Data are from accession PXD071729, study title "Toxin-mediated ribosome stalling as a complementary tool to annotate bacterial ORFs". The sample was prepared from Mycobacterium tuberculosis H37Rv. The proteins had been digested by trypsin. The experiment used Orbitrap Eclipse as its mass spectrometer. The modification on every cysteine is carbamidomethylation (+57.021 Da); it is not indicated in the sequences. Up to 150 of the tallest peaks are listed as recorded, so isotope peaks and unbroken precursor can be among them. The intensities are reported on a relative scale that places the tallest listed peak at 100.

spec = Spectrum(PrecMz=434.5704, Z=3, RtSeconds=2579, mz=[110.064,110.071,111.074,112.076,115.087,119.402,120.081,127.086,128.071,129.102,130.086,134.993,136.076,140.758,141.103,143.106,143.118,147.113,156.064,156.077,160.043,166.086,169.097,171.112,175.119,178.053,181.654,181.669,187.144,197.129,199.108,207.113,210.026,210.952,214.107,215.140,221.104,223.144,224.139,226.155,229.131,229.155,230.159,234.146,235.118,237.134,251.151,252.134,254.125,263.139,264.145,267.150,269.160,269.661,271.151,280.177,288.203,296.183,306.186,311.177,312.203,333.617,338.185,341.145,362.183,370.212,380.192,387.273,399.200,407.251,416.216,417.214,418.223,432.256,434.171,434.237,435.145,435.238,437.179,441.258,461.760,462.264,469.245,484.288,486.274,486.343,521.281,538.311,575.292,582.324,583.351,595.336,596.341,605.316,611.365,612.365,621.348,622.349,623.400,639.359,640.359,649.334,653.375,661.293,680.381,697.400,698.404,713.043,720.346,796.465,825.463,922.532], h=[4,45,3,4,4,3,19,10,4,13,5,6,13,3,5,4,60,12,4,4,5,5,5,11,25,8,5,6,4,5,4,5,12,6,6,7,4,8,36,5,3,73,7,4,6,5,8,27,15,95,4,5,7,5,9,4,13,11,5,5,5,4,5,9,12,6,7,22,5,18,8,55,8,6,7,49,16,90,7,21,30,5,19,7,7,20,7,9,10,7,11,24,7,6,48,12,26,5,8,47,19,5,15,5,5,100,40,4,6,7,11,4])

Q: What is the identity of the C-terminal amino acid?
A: R, that is, arginine.

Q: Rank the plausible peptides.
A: ELHPSDHVVIR
P(correct): 0.99

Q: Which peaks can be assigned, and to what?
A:
- 110.071: Imm-H
- 111.074: Imm-H 13C
- 175.119: y(1)
- 215.140: a(2)
- 288.203: y(2)
- 312.203: y(5) 2+
- 362.183: b(3)-H2O
- 380.192: b(3)
- 387.273: y(3)
- 461.760: y(8) 2+
- 462.264: y(8) 2+ 13C
- 486.343: y(4)
- 521.281: y(9)-H2O 2+
- 623.400: y(5)
- 661.293: b(6)-H2O
- 825.463: y(7)

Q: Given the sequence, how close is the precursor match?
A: Compared with the calculated m/z (434.5702), the error amounts to +0.5 ppm.

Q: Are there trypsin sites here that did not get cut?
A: Zero missed sites.

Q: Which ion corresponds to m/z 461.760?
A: At m/z 461.760: y(8) 2+, corresponding to the last 8 residues (PSDHVVIR), charge 2+.